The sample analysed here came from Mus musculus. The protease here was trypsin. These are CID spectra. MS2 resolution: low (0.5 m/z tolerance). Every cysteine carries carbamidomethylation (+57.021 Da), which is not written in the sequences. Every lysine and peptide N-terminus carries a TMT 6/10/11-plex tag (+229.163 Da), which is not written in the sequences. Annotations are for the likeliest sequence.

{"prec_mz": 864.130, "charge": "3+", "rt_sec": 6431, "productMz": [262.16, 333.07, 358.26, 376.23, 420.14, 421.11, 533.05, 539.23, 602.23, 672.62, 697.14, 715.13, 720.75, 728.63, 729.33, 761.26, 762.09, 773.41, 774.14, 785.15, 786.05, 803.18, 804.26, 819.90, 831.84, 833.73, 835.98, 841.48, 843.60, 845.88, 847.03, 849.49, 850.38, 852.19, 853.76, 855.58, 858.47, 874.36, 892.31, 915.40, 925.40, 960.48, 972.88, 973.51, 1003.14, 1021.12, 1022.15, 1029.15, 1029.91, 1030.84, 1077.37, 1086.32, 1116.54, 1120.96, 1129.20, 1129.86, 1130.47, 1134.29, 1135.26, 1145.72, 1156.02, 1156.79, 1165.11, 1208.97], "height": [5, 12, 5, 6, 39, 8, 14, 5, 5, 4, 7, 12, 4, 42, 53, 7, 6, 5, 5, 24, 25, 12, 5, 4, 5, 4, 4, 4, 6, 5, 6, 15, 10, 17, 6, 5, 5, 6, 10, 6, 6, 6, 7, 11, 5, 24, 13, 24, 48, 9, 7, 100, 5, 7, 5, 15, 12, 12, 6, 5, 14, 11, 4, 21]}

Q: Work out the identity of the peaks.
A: [(333.07, "y3"), (420.14, "y4"), (533.05, "y5"), (761.26, "y7"), (892.31, "y8"), (1021.12, "y9"), (1134.29, "y10"), (803.18, "y14^2"), (602.23, "b3"), (715.13, "b4"), (729.33, "b11^2"), (785.15, "b12^2"), (915.40, "b14^2"), (972.88, "b15^2"), (1029.91, "b16^2"), (1086.32, "b17^2"), (1129.86, "b18^2"), (1165.11, "b19^2"), (1208.97, "b20^2"), (697.14, "b4-H2O"), (1156.02, "b19-H2O^2"), (421.11, "y4 iso1"), (1022.15, "y9 iso1"), (1135.26, "y10 iso1")]

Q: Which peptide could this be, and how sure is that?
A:
1) QPFLGTLQDNLIEMDILSASR (confident)

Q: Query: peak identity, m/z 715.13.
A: That's b4 at m/z 715.13, in other words the first 4 residues (QPFL), charge 1+.

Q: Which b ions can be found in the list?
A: b3, b4, b11, b12, b14, b15, b16, b17, b18, b19 and b20.

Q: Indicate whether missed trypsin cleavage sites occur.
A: Count: 0.

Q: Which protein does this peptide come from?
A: Teneurin-4 (Tenm4, Q3UHK6), residues 255 to 275.